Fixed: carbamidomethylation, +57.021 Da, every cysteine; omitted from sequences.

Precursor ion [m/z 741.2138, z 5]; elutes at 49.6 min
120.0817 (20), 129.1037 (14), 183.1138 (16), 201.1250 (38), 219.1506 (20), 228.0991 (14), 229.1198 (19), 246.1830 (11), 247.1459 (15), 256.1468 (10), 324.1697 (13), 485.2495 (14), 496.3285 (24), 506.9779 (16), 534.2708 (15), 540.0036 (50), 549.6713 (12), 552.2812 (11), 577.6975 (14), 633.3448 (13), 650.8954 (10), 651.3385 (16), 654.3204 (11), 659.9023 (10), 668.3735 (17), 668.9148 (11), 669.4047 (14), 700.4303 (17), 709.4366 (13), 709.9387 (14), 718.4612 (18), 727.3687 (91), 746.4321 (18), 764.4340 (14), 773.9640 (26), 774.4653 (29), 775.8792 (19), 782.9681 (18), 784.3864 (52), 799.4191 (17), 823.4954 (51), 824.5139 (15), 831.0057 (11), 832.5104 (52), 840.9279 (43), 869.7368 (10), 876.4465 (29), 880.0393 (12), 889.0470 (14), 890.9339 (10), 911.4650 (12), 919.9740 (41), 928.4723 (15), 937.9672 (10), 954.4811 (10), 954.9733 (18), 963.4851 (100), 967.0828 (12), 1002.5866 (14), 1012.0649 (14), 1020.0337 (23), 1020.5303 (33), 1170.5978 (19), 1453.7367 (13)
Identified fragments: y2 +VK = 246.1830 | y4 +HL = 496.3285 | y6 +GD = 668.3735 | y7 +M = 799.4191 | y8 +E = 928.4723 | y10 +NK = 1170.5978 | y12 +PW = 1453.7367 | y12(2+) = 727.3687 | y12(3+) = 485.2495 | y13(2+) +N = 784.3864 | y14(2+) +L = 840.9279 | y15(2+) +A = 876.4465 | y16(2+) +S = 919.9740 | y17(2+) +S = 963.4851 | y18(2+) +L = 1020.0337 | b2 +EV = 229.1198 | b5 +VSH = 552.2812 | b6 +V = 651.3385 | b7 +I = 764.4340 | b12(2+) = 659.9023 | b13(2+) +V = 709.4366 | b14(2+) +F = 782.9681 | b15(2+) +V = 832.5104 | b16(2+) +L = 889.0470 | y1-H2O = 129.1037 | y13-NH3(2+) = 775.8792 | y16-NH3(2+) = 911.4650 | y17-H2O(2+) = 954.4811 | y17-NH3(2+) = 954.9733 | b5-H2O = 534.2708 | b6-H2O = 633.3448 | b7-H2O = 746.4321 | b9-H2O = 1002.5866 | b12-H2O(2+) = 650.8954 | b13-H2O(2+) = 700.4303 | b14-H2O(2+) = 773.9640 | b14-NH3(2+) = 774.4653 | b15-H2O(2+) = 823.4954 | b16-H2O(2+) = 880.0393 | b18-H2O(2+) = 967.0828 | a2 = 201.1250 | int VF-CO = 219.1506 | int VF = 247.1459 | int VSH = 324.1697 | immonium F = 120.0817 | b13(2+) M+1 = 709.9387 | y18(2+) M+1 = 1020.5303
What it could be: {"EVVSHVIKQGKIVFVLSSALNPWNKEMGDHLVK": 0.99}
Mods: none | Molecular formula: C169H273N45O46S | Calculated mass: 3701.0127 Da | Error: +5.4 ppm | Explained intensity: 81% | Protein: 4-hydroxyphenylpyruvate dioxygenase (HPD, P32754) | Protein positions: 56-88 | Species: Homo sapiens | Observed mass: 3701.033 Da | Residues whose order the peaks leave open: E1-V2, V3-H5, K8-I12, P22-W23, N24-K25, G28-D29, H30-L31, V32-K33

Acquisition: Biological source: Homo sapiens. Digestion was done with trypsin. Fragmented by HCD.